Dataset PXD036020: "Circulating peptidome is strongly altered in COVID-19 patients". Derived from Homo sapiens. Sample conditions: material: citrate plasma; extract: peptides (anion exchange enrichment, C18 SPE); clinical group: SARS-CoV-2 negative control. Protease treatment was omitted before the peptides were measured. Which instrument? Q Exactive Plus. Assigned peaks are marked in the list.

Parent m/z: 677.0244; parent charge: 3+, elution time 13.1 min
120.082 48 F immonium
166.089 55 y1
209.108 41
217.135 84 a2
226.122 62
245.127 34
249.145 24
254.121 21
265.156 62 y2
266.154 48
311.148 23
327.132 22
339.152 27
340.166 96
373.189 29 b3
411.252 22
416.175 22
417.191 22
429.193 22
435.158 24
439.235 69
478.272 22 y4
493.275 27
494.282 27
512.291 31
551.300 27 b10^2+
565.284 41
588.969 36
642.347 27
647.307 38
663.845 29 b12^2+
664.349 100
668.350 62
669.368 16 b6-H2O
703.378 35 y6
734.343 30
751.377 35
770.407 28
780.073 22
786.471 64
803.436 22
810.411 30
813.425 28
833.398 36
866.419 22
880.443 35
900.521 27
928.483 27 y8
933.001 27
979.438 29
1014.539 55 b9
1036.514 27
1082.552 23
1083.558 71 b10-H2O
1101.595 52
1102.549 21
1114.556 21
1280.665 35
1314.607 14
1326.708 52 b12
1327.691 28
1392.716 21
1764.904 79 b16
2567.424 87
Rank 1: MIQSKVVNNSPQPQNVVF
Assignment confidence: highly likely, 90%
Runners-up: none found
Modifications: none; Calculated monoisotopic mass: 2028.0462 Da; Share of listed intensity explained: 29%; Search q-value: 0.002; Species: Homo sapiens